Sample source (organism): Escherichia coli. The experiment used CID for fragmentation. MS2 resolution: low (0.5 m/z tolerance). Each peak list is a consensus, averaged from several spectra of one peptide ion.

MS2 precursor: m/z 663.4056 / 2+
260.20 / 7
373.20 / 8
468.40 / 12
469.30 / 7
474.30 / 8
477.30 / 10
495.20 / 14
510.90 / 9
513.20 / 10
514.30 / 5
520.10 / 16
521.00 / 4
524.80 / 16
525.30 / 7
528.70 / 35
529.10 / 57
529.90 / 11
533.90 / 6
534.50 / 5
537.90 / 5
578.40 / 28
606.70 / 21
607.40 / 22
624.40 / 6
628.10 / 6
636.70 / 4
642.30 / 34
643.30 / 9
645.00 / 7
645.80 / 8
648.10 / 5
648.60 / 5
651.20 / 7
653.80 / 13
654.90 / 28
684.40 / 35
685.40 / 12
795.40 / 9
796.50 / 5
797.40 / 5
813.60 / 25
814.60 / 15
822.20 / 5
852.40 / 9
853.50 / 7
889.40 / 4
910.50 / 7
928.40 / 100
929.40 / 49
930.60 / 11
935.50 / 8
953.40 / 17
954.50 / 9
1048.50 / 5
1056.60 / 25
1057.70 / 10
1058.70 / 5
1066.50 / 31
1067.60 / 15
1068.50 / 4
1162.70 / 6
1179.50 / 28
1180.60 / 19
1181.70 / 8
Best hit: LGVKDEPLTLLK (confidence 0.99)
Modifications: none | Molecular formula: C61H108N14O18 | Calculated monoisotopic mass: 1324.7966 Da | Explained intensity: 69% | Backbone bonds with an ion: 10 of 11 | From protein: Uncharacterized protein YkgE (ykgE, P77252) | Residues: 144-155 | Organism: Escherichia coli | Order not fixed by the main ion series: P7-L8
Labelled peaks: 260.20 is y2 | 373.20 is y3 | 474.30 is y4 | 684.40 is y6 | 813.60 is y7 | 928.40 is y8 | 1056.60 is y9 | 529.10 is y9++ | 578.40 is y10++ | 606.70 is y11++ | 513.20 is b5 | 642.30 is b6 | 852.40 is b8 | 953.40 is b9 | 477.30 is b9++ | 1066.50 is b10 | 1179.50 is b11 | 795.40 is y7-H2O | 910.50 is y8-H2O | 495.20 is b5-H2O | 624.40 is b6-H2O | 935.50 is b9-H2O | 1048.50 is b10-H2O | 1162.70 is b11-NH3 | 514.30 is b5 M+1 | 643.30 is b6 M+1 | 685.40 is y6 M+1 | 814.60 is y7 M+1 | 929.40 is y8 M+1 | 954.50 is b9 M+1 | 1057.70 is y9 M+1 | 1067.60 is b10 M+1 | 1180.60 is b11 M+1